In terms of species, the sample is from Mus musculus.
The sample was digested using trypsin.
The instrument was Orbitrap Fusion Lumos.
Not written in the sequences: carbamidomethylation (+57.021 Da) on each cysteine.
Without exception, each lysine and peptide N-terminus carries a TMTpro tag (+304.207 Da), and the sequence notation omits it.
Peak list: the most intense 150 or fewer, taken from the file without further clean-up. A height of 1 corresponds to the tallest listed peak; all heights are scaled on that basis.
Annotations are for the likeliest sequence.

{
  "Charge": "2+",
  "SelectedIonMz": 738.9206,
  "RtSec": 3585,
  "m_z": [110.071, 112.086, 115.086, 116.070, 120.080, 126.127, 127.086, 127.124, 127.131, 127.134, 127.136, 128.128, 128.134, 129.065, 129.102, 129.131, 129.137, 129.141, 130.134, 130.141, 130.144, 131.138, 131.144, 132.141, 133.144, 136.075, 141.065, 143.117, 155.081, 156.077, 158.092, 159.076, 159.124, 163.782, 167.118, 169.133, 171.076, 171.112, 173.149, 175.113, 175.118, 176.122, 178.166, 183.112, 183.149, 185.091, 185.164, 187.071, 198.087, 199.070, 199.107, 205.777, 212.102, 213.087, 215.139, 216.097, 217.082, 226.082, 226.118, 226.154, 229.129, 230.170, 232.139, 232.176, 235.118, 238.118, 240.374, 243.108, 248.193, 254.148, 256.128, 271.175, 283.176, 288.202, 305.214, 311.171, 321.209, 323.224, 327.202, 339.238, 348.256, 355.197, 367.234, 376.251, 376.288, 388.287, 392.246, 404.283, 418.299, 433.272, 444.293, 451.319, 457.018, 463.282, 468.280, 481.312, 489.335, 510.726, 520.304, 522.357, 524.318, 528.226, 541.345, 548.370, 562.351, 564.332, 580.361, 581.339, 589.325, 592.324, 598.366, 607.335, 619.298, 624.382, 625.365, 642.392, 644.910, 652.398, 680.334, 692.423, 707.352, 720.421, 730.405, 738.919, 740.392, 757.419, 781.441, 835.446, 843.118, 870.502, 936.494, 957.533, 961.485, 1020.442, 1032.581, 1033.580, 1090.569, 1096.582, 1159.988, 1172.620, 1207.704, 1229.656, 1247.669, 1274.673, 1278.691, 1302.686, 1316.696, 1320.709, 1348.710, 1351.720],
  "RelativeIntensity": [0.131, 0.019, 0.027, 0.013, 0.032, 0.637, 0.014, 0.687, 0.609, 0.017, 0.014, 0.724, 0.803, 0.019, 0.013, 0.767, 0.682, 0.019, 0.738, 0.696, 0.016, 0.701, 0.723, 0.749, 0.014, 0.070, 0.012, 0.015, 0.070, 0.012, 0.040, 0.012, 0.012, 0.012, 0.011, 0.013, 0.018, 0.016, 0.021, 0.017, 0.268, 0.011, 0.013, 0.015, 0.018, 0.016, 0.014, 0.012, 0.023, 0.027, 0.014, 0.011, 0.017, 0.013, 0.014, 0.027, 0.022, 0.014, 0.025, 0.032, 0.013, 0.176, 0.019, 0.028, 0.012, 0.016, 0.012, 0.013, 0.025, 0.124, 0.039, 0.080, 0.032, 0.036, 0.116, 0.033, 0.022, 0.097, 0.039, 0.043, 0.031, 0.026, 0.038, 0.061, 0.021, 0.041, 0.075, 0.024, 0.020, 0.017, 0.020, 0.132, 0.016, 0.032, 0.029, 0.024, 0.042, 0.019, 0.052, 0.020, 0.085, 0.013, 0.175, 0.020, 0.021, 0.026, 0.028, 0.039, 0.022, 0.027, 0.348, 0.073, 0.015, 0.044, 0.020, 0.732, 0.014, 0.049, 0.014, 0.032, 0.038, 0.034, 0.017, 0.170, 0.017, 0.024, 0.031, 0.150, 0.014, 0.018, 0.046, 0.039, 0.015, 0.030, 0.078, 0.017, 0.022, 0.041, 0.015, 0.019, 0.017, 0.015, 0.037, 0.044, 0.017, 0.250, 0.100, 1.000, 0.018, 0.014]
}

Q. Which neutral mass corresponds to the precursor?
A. Subtract 1.00728 from the m/z and multiply the result by 2: 1475.827 Da.

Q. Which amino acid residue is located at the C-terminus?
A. The residue is arginine (R).

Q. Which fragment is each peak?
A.
mz,ion
175.118,y1+ +R
288.202,y2+ +I
444.293,y4+ +GV
541.345,y5+ +P
271.175,y5++
642.392,y6+ +T
757.419,y7+ +D
870.502,y8+ +I
957.533,y9+ +S
392.246,b1+ +S
520.304,b2+ +Q
607.335,b3+ +S
720.421,b4+ +I
835.446,b5+ +D
936.494,b6+ +T
1090.569,b8+ +PG
158.092,y1-NH3+
524.318,y5-NH3+
624.382,y6-H2O+
625.365,y6-NH3+
589.325,b3-H2O+
1172.620,b9-NH3+
692.423,a4+
730.405,precursor-NH3++
738.919,precursor++
238.118,int. TPG-H2O
254.148,int. PGV
256.128,int. TPG
355.197,int. TPGV
367.234,int. PGVI
112.086,R-NH3 immonium
305.214,whole tag
126.127,reporter ion
127.124,reporter ion
127.131,reporter ion
127.134,reporter ion
127.136,reporter ion
128.128,reporter ion
128.134,reporter ion
129.131,reporter ion
129.137,reporter ion
129.141,reporter ion
130.134,reporter ion
130.141,reporter ion
130.144,reporter ion
131.138,reporter ion
131.144,reporter ion
132.141,reporter ion
133.144,reporter ion
176.122,y1+ isotope

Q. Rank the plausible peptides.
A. SQSIDTPGVIR
Confidence: 0.99
Other contenders: none in contention

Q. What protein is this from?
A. Paired amphipathic helix protein Sin3b (Sin3b, Q62141), residues 67 to 77.

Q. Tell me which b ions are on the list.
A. b1, b2, b3, b4, b5, b6 and b8.

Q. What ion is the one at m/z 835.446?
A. It is b5+ at m/z 835.446: the first 5 residues (SQSID), charge 1+.

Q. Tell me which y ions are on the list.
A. y1, y2, y4, y5, y6, y7, y8 and y9.